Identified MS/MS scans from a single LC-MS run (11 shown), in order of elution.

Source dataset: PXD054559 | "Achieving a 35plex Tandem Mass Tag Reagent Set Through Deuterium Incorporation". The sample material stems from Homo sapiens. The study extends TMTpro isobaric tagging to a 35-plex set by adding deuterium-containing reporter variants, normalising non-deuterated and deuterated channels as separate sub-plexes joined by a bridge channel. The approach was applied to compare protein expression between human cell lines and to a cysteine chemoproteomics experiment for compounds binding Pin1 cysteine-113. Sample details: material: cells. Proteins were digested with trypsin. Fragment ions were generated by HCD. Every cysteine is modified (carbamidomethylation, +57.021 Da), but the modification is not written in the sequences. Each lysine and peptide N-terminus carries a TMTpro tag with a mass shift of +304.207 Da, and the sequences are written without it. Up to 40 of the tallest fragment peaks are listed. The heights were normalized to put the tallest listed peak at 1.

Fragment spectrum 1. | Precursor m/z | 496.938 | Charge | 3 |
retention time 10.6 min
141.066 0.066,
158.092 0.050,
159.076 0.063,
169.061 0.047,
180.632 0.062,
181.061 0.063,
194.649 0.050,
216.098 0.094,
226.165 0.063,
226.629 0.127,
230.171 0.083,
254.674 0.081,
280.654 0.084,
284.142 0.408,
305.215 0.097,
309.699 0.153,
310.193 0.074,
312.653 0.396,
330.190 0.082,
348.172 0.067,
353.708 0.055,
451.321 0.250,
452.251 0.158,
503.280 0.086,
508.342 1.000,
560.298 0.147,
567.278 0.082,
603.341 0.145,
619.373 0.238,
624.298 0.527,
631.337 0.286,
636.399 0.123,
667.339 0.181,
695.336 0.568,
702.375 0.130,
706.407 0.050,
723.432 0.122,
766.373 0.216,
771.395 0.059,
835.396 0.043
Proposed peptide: M(+15.99)DGAASQGK (confidence 99%)
Theoretical neutral mass: 1487.7899 Da
Protein's organism: Homo sapiens
Order taken from the database: none
Labelled peaks: 141.066: AS-H2O internal | 159.076: AS internal | 216.098: SQ internal | 226.165: y1++ | 254.674: y2++ | 305.215: cleaved tag | 310.193: y3-NH3++ | 353.708: y4-NH3++ | 451.321: y1 | 452.251: b1 | 503.280: b2-CH4SO | 508.342: y2 | 560.298: b3-CH4SO | 567.278: b2 | 619.373: y3-NH3 | 624.298: b3 | 631.337: b4-CH4SO | 636.399: y3 | 667.339: a4 | 695.336: b4 | 702.375: b5-CH4SO | 706.407: y4-NH3 | 723.432: y4 | 766.373: b5 | 835.396: b6-H2O

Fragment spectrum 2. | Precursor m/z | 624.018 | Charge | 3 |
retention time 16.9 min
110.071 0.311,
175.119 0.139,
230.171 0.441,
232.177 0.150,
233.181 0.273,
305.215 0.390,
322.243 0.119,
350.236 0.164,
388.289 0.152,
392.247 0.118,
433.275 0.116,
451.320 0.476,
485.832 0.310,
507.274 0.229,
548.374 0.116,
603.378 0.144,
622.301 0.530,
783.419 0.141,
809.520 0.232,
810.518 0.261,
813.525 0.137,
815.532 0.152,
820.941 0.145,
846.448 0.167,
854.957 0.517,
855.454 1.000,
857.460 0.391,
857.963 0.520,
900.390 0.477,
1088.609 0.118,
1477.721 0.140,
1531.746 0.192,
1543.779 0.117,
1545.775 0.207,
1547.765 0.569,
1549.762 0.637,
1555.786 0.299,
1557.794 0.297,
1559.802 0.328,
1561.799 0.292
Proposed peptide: SDDYDSKK (confidence 99%)
Theoretical neutral mass: 1869.0301 Da
Protein's organism: Homo sapiens
Order taken from the database: Y4-D5, S6-K7
Labelled peaks: 305.215: cleaved tag | 392.247: b1 | 451.320: y1 | 485.832: y3++ | 507.274: b2 | 622.301: b3 | 900.390: b5

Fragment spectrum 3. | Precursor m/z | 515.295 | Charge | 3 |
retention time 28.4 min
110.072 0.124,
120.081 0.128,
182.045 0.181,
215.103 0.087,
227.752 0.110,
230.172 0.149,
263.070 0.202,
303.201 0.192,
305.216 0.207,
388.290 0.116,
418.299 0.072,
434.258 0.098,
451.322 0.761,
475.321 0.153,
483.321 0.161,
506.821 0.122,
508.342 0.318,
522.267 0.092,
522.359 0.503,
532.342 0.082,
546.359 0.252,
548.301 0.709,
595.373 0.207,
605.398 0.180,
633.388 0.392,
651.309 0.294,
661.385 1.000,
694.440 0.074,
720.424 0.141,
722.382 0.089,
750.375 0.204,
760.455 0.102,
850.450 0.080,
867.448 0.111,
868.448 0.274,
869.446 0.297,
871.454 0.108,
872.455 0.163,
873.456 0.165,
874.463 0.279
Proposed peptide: EGGLVDM(+15.99)AK (confidence 99%)
Theoretical neutral mass: 1542.8573 Da
Protein's organism: Homo sapiens
Order taken from the database: D6-M7
Labelled peaks: 305.216: cleaved tag | 434.258: b1 | 451.322: y1 | 522.359: y2 | 548.301: b3 | 605.398: y3-CH4SO | 633.388: a4 | 661.385: b4 | 720.424: y4-CH4SO | 760.455: b5

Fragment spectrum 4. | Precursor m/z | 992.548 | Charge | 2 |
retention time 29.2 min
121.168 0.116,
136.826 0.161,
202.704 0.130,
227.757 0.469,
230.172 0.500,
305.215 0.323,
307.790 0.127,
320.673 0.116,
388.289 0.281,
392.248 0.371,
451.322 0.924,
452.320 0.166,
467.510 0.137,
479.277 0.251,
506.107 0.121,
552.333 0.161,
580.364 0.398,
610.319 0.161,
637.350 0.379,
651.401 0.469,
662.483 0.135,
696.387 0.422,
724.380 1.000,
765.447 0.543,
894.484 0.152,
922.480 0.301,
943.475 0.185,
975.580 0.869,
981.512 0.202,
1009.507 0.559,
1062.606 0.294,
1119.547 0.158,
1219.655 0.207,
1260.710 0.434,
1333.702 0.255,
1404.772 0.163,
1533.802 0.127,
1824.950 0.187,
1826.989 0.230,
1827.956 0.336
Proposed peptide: SSTGSPTSPLNAEK (confidence 99%)
Theoretical neutral mass: 1983.0770 Da
Protein's organism: Homo sapiens
Order taken from the database: P6-T7, P9-L10
Labelled peaks: 305.215: cleaved tag | 392.248: b1 | 451.322: y1 | 479.277: b2 | 552.333: a3 | 580.364: y2 | 610.319: PTSPLN internal | 637.350: b4 | 651.401: y3 | 696.387: a5 | 724.380: b5 | 765.447: y4 | 894.484: a7 | 922.480: b7 | 975.580: y6 | 1009.507: b8 | 1062.606: y7 | 1219.655: b10 | 1260.710: y9 | 1333.702: b11 | 1404.772: y11

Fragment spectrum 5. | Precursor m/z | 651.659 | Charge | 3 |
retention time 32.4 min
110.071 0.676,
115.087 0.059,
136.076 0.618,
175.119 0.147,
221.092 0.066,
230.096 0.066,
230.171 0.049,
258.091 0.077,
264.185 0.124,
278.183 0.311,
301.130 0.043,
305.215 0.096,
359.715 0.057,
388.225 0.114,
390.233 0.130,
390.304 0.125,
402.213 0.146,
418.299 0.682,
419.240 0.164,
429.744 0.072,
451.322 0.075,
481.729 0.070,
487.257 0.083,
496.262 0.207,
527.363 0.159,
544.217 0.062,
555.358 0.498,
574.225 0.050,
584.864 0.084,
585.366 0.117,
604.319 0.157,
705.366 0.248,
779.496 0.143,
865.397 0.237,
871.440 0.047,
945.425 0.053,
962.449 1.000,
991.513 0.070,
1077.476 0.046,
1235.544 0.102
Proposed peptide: LHYGTDPCTGQPFR (confidence 99%)
Theoretical neutral mass: 1951.9535 Da
Protein's organism: Homo sapiens
Order taken from the database: G10-Q11, P12-F13
Labelled peaks: 110.071: immonium H | 136.076: immonium Y | 175.119: y1 | 221.092: YG internal | 230.096: PC-CO internal | 258.091: PC internal | 278.183: b2++ | 301.130: HY internal | 305.215: cleaved tag | 359.715: b3++ | 388.225: b4++ | 390.304: a1 | 402.213: y3-NH3 | 418.299: b1 | 419.240: y3 | 429.744: b5-H2O++ | 481.729: y8++ | 487.257: b6-H2O++ | 496.262: b6++ | 527.363: a2 | 544.217: PCTGQ internal | 555.358: b2 | 604.319: y5 | 705.366: y6 | 865.397: y7 | 945.425: y8-NH3 | 962.449: y8 | 991.513: b6 | 1077.476: y9 | 1235.544: y11

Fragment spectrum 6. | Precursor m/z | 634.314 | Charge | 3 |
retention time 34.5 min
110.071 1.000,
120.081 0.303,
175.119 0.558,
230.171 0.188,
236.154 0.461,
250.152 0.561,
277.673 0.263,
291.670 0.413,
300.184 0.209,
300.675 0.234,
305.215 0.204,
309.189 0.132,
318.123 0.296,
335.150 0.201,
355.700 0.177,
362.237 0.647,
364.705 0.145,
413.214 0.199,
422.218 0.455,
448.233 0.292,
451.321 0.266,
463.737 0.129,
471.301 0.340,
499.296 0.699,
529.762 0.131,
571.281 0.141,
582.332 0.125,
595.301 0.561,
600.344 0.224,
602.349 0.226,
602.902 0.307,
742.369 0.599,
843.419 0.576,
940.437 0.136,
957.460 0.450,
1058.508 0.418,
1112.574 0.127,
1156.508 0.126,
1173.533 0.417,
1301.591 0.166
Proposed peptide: GHTQDTNTFFLCR (confidence 99%)
Theoretical neutral mass: 1899.9222 Da
Protein's organism: Homo sapiens
Order taken from the database: none
Labelled peaks: 110.071: immonium H | 120.081: immonium F | 175.119: y1 | 250.152: b2++ | 291.670: b3-H2O++ | 300.675: b3++ | 305.215: cleaved tag | 318.123: y2-NH3 | 335.150: y2 | 355.700: b4-H2O++ | 362.237: b1 | 364.705: b4++ | 413.214: b5-H2O++ | 422.218: b5++ | 448.233: y3 | 463.737: b6-H2O++ | 471.301: a2 | 499.296: b2 | 529.762: b7++ | 571.281: b8-H2O++ | 582.332: b3-H2O | 595.301: y4 | 600.344: b3 | 742.369: y5 | 843.419: b5 | 940.437: y7-NH3 | 957.460: y7 | 1058.508: b7 | 1156.508: y9-NH3 | 1173.533: y9 | 1301.591: y10

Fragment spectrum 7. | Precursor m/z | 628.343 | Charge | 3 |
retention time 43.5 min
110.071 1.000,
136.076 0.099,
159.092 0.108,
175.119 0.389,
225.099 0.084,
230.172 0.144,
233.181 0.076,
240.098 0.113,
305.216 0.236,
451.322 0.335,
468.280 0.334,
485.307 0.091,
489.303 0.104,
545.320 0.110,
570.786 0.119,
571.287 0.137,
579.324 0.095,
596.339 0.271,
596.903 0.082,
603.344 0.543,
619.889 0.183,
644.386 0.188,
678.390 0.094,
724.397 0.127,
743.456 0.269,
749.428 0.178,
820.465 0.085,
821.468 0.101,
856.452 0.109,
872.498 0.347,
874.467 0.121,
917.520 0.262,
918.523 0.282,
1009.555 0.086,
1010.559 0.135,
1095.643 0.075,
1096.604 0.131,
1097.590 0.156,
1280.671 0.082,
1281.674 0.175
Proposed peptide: YQQQNPAAVLYQR (confidence 99%)
Theoretical neutral mass: 1882.0022 Da
Protein's organism: Homo sapiens
Order taken from the database: Q4-N5, L10-Q12
Labelled peaks: 136.076: immonium Y | 175.119: y1 | 305.216: cleaved tag | 468.280: b1 | 579.324: y4 | 596.339: b2 | 678.390: y5 | 724.397: b3 | 749.428: y6 | 820.465: y7 | 917.520: y8 | 918.523: y8 13C
Another precursor seems to contribute: PSNPSSHEVVAWIR (3+), giving 489.303: b2 | 545.320: y4 | 603.344: b3 | 644.386: y5 | 743.456: y6 | 872.498: y7 | 1009.555: y8 | 1280.671: y11

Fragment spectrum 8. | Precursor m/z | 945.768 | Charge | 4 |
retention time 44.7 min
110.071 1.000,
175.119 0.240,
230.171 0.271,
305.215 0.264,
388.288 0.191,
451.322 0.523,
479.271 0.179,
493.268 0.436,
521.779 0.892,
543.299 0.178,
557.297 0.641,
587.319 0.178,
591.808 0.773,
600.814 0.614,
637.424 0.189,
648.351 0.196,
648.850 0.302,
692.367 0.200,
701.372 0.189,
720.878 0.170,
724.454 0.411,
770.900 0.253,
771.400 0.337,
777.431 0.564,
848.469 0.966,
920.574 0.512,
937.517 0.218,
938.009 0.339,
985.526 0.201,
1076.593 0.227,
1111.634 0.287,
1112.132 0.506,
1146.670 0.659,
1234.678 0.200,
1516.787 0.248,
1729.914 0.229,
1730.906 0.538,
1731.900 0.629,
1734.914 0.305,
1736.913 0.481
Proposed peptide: ETLEAHGASISGTPEATTSGKPEPVSSVK (confidence 90%)
Theoretical neutral mass: 3779.0410 Da
Protein's organism: Homo sapiens
Order taken from the database: E1-E4, I10-T13, P14-K21, P22-E23, P24-V25, S27-V28
Labelled peaks: 110.071: immonium H | 305.215: cleaved tag | 451.322: y1 | 493.268: b6++ | 521.779: b7++ | 557.297: b8++ | 591.808: b9-H2O++ | 600.814: b9++ | 637.424: y3 | 648.351: b10-H2O++ | 648.850: b10-H2O++ 13C | 724.454: y4 | 770.900: b13-H2O++ | 771.400: b13-H2O++ 13C | 777.431: b4 | 848.469: b5 | 920.574: y6 | 985.526: b6 | 1111.634: y16++ | 1112.132: y16++ 13C | 1146.670: y8

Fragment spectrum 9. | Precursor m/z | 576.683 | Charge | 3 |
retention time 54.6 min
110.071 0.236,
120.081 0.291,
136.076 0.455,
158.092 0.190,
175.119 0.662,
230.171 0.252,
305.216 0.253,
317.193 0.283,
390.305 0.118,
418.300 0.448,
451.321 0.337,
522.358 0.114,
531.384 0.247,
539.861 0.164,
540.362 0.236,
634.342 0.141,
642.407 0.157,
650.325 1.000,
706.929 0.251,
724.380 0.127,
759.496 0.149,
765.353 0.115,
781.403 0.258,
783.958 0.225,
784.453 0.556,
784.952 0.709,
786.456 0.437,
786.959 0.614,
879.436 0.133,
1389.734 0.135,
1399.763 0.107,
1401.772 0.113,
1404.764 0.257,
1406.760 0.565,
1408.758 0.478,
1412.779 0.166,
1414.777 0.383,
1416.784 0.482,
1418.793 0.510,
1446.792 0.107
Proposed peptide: LKIDFGEAAR (confidence 98%)
Theoretical neutral mass: 1727.0227 Da
Protein's organism: Homo sapiens
Order taken from the database: K2-I3, F5-E7
Labelled peaks: 120.081: immonium F | 158.092: y1-NH3 | 175.119: y1 | 305.216: cleaved tag | 317.193: y3 | 390.305: a1 | 418.300: b1 | 539.861: b4++ | 650.325: y6 | 765.353: y7

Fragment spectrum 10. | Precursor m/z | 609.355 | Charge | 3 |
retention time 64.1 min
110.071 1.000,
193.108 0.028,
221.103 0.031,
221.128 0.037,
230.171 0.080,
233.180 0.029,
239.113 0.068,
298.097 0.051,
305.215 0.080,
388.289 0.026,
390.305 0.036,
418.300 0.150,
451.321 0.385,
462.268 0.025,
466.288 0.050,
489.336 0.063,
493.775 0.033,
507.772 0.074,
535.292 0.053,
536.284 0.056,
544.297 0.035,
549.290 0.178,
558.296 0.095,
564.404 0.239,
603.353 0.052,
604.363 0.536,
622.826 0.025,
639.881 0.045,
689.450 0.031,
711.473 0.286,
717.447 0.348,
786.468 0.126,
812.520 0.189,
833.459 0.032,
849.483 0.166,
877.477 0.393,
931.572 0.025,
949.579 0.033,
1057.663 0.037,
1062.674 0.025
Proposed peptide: IADLCHTFIK (confidence 99%)
Theoretical neutral mass: 1825.0417 Da
Protein's organism: Homo sapiens
Order taken from the database: none
Labelled peaks: 110.071: immonium H | 221.103: HT-H2O internal | 239.113: HT internal | 298.097: CH internal | 305.215: cleaved tag | 390.305: a1 | 418.300: b1 | 451.321: y1 | 466.288: y5-H2O++ | 489.336: b2 | 507.772: b6++ | 549.290: b7-H2O++ | 558.296: b7++ | 564.404: y2 | 603.353: parent-H2O+++ | 604.363: b3 | 622.826: b8-H2O++ | 689.450: a4 | 711.473: y3 | 717.447: b4 | 812.520: y4 | 849.483: a5 | 877.477: b5 | 931.572: y5-H2O | 949.579: y5

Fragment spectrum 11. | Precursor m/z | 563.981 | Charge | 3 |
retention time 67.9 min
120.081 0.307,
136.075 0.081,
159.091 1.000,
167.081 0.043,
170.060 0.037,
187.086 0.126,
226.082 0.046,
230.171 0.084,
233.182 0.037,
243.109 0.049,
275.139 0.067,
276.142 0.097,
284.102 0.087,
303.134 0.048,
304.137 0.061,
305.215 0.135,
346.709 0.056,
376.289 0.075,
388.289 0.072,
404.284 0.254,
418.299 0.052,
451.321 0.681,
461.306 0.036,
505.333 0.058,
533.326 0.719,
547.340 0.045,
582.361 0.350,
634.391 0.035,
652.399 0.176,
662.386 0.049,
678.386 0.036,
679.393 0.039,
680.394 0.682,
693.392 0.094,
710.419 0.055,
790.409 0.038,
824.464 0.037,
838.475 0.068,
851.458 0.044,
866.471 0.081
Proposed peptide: VEFWNQMK (confidence 99%)
Theoretical neutral mass: 1688.9205 Da
Protein's organism: Homo sapiens
Order taken from the database: none
Labelled peaks: 120.081: immonium F | 159.091: immonium W | 243.109: NQ internal | 305.215: cleaved tag | 376.289: a1 | 404.284: b1 | 451.321: y1 | 505.333: a2 | 533.326: b2 | 582.361: y2 | 652.399: a3 | 662.386: b3-H2O | 680.394: b3 | 693.392: y3-NH3 | 710.419: y3 | 824.464: y4 | 838.475: a4 | 866.471: b4